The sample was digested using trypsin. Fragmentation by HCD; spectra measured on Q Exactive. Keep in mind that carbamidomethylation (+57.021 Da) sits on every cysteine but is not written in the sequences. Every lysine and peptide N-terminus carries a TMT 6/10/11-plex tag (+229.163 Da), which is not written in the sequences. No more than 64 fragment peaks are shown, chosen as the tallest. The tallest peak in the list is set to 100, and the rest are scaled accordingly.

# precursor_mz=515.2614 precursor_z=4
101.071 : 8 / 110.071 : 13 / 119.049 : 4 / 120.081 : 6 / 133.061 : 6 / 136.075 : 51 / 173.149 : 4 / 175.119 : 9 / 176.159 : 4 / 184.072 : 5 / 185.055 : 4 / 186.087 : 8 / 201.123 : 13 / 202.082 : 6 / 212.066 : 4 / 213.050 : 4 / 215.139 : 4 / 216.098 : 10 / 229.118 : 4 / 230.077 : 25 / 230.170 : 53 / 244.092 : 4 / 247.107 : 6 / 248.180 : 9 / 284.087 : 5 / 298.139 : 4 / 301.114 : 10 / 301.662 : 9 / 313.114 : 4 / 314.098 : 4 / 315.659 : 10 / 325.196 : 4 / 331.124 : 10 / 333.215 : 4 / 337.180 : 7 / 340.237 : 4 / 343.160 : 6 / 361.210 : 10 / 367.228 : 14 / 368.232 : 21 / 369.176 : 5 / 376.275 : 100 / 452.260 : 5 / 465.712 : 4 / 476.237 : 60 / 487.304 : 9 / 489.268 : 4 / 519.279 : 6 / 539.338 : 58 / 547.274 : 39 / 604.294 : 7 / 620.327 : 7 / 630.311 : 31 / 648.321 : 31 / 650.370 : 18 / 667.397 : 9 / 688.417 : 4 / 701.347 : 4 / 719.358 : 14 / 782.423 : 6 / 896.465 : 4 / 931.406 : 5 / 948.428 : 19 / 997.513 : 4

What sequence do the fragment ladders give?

The precursor sits at m/z 515.2614 with charge 4+, so the neutral mass is 2057.016 Da.

y series | from C-terminus | start H2O + H+ (19.018):
y1 376.275: +357.257 = K(+229.16)
y2 539.338: +163.063 = Y
y3 667.397: +128.059 = Q
y4 782.423: +115.026 = D
y5 896.465: +114.042 = N
y6 997.513: +101.048 = T
What remains between the final y ion and the whole peptide (MH+)? 1060.51 = an unassigned stretch

The b ions, taken from the N-terminus, build up from a proton (1.007):
b1 361.210: +360.203 = M with the terminal +229.16
b2 476.237: +115.027 = D
b3 547.274: +71.037 = A
b4 648.321: +101.047 = T
b5 719.358: +71.037 = A
b7 948.428: +229.070 = possibly D + N (order not shown)

Given the precursor mass, the b ion at 948.428 and the y ion at 997.513 break bonds that are 113.09 apart: L/I

These steps get as far as MDATA[gap 229.070]LTNDQYK, leaving the gaps open. Read L as L or I.

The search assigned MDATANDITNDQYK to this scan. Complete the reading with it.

ND weighs 229.070, for the gap of 229.070.
The peptide's calculated mass is 2057.014 Da.

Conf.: confident
Fragment assignments:
101.071 → Imm-Q
136.075 → Imm-Y
186.087 → AN internal
201.123 → DI-CO internal
202.082 → ND-CO internal
215.139 → IT internal
216.098 → TN internal
229.118 → DI internal
230.077 → ND internal
230.170 → tag ion
244.092 → DQ internal
301.114 → AND internal
313.114 → TND-H2O internal
331.124 → TND internal
333.215 → a1
343.160 → NDI internal
361.210 → b1
376.275 → y1
476.237 → b2
519.279 → a3
539.338 → y2
547.274 → b3
620.327 → a4
630.311 → b4-H2O
648.321 → b4
650.370 → y3-NH3
667.397 → y3
701.347 → b5-H2O
719.358 → b5
782.423 → y4
896.465 → y5
931.406 → b7-NH3
948.428 → b7
997.513 → y6